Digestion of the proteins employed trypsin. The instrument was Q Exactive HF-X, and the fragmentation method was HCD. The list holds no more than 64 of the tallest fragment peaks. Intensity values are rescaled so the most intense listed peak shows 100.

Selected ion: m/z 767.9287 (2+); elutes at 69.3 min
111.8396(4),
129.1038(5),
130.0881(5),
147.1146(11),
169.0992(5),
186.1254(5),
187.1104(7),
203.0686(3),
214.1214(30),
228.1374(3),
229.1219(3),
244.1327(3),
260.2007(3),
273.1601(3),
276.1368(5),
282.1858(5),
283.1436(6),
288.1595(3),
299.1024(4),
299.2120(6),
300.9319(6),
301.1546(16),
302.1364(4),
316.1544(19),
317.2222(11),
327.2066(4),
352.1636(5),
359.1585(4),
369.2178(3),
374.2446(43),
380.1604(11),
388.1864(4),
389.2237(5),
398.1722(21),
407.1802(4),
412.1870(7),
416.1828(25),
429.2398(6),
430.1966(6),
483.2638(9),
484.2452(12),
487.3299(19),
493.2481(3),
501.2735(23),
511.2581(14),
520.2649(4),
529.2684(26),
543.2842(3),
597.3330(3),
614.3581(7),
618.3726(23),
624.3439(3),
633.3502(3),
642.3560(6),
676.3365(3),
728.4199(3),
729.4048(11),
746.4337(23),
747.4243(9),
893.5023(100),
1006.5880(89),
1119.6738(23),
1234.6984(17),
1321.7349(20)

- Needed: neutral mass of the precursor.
  A neutral mass of 1533.843 Da follows from (m/z − 1.00728) × 2.

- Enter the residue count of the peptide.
  Number of residues: 15.

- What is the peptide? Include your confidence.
  - GGVSDIIFQMIGGLK, probability 0.99

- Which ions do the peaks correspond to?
  129.1038 is y1-H2O+, 130.0881 is y1-NH3+, 147.1146 is y1+, 169.0992 is int(VS-H2O), 186.1254 is a3+, 187.1104 is int(VS), 203.0686 is int(SD), 214.1214 is b3+, 228.1374 is int(IGG), 229.1219 is int(DI), 244.1327 is int(GVS), 260.2007 is y2+, 273.1601 is a4+, 276.1368 is int(FQ), 283.1436 is b4-H2O+, 299.2120 is y3-H2O+, 301.1546 is b4+, 302.1364 is int(VSD), 316.1544 is int(SDI), 317.2222 is y3+, 359.1585 is int(GVSD), 374.2446 is y4+, 388.1864 is a5+, 389.2237 is int(IFQ), 398.1722 is b5-H2O+, 407.1802 is int(FQM), 416.1828 is b5+, 429.2398 is int(SDII), 487.3299 is y5+, 501.2735 is a6+, 511.2581 is b6-H2O+, 520.2649 is int(IFQM), 529.2684 is b6+, 614.3581 is a7+, 618.3726 is y6+, 624.3439 is b7-H2O+, 642.3560 is b7+, 729.4048 is y7-NH3+, 746.4337 is y7+, 893.5023 is y8+, 1006.5880 is y9+, 1119.6738 is y10+, 1234.6984 is y11+, 1321.7349 is y12+

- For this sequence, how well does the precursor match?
  Using the theoretical m/z of 767.9185, one obtains an error of +13.2 ppm.